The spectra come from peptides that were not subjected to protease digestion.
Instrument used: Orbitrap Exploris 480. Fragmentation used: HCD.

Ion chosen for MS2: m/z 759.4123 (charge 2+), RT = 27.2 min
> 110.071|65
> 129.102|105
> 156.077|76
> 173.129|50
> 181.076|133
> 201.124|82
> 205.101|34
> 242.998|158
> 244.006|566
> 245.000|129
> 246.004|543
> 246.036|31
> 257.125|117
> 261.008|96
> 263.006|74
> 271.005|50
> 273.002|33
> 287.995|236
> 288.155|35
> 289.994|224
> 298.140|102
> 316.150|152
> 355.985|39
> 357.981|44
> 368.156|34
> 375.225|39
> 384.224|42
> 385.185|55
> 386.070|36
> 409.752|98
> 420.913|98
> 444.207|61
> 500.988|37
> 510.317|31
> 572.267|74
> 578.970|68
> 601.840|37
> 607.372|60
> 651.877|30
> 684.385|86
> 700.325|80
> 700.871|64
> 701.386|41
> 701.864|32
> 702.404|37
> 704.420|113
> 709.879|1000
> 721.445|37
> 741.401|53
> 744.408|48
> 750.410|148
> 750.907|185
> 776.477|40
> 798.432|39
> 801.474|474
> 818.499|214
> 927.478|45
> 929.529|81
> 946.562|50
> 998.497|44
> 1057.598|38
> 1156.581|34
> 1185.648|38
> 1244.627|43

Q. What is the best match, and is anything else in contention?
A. [Acetyl]-SSVQQQPPPPRRV
Conf.: 99%

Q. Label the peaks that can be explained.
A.
ion	m/z
a3	288.155
b3-H2O	298.140
b3	316.150
int. QQQ	385.185
y7²⁺	409.752
b4	444.207
y4-NH3	510.317
b5	572.267
y10²⁺	601.840
y5-NH3	607.372
b6	700.325
b12²⁺	700.871
y6-NH3	704.420
y6	721.445
p-H2O²⁺	750.410
p-H2O²⁺ iso1	750.907
y7-NH3	801.474
y7	818.499
y8-NH3	929.529
y8	946.562
y9-NH3	1057.598
y10-NH3	1185.648
b11	1244.627

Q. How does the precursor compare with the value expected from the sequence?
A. Theoretical m/z = 759.4128, thus error = -0.6 ppm.

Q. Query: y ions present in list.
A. y6, y7, y8 and y10.

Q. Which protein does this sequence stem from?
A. Actin nucleation-promoting factor WASL (WASL, O00401, Homo sapiens), residues 2 to 14.